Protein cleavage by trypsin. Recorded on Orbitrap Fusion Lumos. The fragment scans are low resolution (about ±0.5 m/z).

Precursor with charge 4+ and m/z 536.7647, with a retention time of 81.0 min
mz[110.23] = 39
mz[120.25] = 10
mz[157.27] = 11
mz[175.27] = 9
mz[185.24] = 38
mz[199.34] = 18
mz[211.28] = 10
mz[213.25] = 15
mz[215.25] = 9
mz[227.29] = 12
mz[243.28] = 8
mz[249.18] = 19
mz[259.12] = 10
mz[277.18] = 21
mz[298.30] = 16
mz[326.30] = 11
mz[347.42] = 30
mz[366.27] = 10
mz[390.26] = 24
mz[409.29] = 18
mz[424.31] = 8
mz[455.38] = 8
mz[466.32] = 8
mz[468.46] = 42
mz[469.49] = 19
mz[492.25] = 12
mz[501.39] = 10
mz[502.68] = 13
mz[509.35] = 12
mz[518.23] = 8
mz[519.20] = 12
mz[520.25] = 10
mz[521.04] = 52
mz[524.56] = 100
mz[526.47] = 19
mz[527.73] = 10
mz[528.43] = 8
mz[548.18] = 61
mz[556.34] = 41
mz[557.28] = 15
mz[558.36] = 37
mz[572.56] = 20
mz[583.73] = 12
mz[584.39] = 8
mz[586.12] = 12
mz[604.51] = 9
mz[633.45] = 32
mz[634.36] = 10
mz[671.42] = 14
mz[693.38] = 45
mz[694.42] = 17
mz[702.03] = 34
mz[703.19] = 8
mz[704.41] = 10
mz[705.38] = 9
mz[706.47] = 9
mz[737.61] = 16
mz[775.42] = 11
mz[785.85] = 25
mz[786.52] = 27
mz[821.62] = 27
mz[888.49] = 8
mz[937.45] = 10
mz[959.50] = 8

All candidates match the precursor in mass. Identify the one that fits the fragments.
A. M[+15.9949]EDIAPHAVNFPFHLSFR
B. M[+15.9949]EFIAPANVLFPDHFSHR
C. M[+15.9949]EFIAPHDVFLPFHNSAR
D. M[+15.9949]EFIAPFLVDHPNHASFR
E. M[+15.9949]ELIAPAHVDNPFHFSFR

E
The b and y ions that match come to 4 for A, 4 for B, 9 for C, 6 for D and 23 for E.

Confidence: 0.99
Peak identities:
ion	m/z
imm(H)	110.23
y1	175.27
a2	249.18
b2-H2O	259.12
b2	277.18
y5++	347.42
b3	390.26
y3	409.29
y11+++	468.46
y13+++	524.56
y8++	526.47
y14+++	548.18
y4	556.34
y4 M+1	557.28
b11++	604.51
y10++	633.45
b6	671.42
y5	693.38
y5 M+1	694.42
y11++	702.03
y12++	737.61
y13++ or b14-H2O++	785.85
y14++	821.62
y7	937.45